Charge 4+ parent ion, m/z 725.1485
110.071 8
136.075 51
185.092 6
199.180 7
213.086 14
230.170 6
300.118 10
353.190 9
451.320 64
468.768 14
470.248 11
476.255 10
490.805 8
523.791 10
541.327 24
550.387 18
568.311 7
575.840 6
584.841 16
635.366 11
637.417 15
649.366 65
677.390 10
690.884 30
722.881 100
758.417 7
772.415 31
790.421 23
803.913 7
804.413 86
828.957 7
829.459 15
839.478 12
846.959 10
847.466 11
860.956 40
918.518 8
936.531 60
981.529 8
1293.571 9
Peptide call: (+304.21)-K(+304.21)GGETSEM(+15.99)YLIQPDSSVK(+304.21)
Estimated confidence: high, 99%
Other possibilities: nothing close
Modified residues: a TMTpro tag on the N-terminus, a TMTpro tag on K1, oxidation on M8 and a TMTpro tag on K18
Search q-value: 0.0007
Protein: Fibrinogen beta chain (FGB, P02675)
Residues: 247-264
Observed mass: 2896.565 Da
Stretches of unproven order: K1-E4, I11-Q12, D14-S15
Fragment assignments: 722.881 = b8++, 804.413 = b9++, 649.366 = b7++, 451.320 = y1, 936.531 = y6, 136.075 = immonium Y, 860.956 = b10++, 541.327 = b5++, 550.387 = y2, 584.841 = b6++, 637.417 = y3, 468.768 = y6++, 213.086 = PD internal, 839.478 = y5, 523.791 = y7-H2O++, 300.118 = PDS internal, 490.805 = b4++, 981.529 = b12++, 918.518 = y6-H2O, 185.092 = PD-CO internal, 575.840 = b6-H2O++

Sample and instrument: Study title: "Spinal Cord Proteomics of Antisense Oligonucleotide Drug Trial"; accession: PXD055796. Source species: Homo sapiens. Sample details: run type: fraction series; material: spinal cord tissue; extract: high-pH reversed-phase peptide fraction; fraction: 86. Digestion: trypsin. Run on Orbitrap Astral, fragmented with HCD.